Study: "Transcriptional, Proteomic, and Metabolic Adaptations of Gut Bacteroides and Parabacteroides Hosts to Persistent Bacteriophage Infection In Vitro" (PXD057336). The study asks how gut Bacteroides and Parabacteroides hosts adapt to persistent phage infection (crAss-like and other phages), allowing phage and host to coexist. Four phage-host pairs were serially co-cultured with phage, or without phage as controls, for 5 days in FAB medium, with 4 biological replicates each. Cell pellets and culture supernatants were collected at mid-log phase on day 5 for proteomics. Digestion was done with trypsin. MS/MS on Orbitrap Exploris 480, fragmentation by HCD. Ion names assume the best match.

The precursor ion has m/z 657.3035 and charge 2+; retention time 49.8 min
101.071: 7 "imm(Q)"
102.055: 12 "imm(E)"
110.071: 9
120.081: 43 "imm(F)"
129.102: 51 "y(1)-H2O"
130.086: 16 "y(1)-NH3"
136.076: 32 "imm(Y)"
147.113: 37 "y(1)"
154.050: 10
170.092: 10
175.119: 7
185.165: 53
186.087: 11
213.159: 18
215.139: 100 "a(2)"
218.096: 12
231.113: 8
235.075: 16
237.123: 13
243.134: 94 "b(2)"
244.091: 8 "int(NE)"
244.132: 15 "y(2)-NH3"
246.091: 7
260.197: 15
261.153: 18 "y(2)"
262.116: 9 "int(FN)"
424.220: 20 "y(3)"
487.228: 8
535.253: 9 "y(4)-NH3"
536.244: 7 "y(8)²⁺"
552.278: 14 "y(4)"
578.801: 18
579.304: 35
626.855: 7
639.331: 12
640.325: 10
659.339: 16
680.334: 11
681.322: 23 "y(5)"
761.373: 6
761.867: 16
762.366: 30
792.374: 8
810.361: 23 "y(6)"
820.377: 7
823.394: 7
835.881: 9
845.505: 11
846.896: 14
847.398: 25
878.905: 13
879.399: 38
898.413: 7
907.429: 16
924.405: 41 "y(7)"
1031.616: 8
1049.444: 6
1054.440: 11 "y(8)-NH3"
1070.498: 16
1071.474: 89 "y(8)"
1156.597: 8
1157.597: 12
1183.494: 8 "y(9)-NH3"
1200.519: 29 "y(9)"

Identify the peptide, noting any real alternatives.
#1 IEFNEEQYNK (almost certain, 99%)

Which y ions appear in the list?
y1, y2, y3, y4, y5, y6, y7, y8 and y9.

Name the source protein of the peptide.
Peptidase, S41 family (HMPREF2531_01895, A0A139LJL1, Bacteroides intestinalis), residues 494 to 503; the same sequence is also encoded elsewhere (other genes: 6).